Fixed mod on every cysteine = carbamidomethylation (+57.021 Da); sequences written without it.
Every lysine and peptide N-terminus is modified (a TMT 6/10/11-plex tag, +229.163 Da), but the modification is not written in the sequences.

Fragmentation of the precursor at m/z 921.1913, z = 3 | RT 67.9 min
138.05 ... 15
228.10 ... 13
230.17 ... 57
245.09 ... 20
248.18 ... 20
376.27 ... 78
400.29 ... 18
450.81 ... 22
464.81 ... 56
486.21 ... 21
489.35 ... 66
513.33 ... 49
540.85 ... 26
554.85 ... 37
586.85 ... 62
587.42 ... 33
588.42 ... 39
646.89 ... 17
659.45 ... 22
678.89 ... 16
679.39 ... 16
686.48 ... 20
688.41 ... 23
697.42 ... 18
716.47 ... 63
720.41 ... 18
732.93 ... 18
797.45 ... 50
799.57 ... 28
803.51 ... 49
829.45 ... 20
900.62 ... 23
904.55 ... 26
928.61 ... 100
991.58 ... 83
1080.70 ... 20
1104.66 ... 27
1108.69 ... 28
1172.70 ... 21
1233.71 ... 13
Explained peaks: 376.27 [y1], 489.35 [y2], 588.42 [y3], 659.45 [y4], 716.47 [y5], 803.51 [y6], 904.55 [y7], 991.58 [y8], 1104.66 [y9], 1233.71 [y10], 587.42 [b1], 686.48 [b2], 799.57 [b3], 400.29 [b3 2+], 928.61 [b4], 464.81 [b4 2+], 513.33 [b5 2+], 1172.70 [b6], 586.85 [b6 2+], 678.89 [b8 2+], 829.45 [b11 2+], 1108.69 [b6-CH4SO], 720.41 [b9-H2O 2+], 900.62 [a4], 245.09 [internal PM(+15.99)], 486.21 [internal PSTAE], 230.17 [cleaved tag], 679.39 [b8 2+ 13C]
Best hit: KVLEPM(+15.99)PSTAEISTSGAVLK
Confidence in the match: 99%
Modifications: oxidation on M6
Chemical formula: C114[13C]12H216N25[15N]3O37S
Calculated mass: 2760.5916 Da
Precursor error: -14.3 ppm
Intensity explained: 79%
Bonds covered: 17 of 19
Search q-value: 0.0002
Measured neutral mass: 2760.552 Da
Residues whose order the peaks leave open: P7-S8, T9-A10

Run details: In terms of species, the sample is from Mus musculus. The sample: run type: fraction series; material: striatum; mixed conditions: vehicle + L-dopa and sitagliptin + L-dopa; fraction: fraction 11. Digest: trypsin. Measured on Orbitrap Exploris 240 (HCD).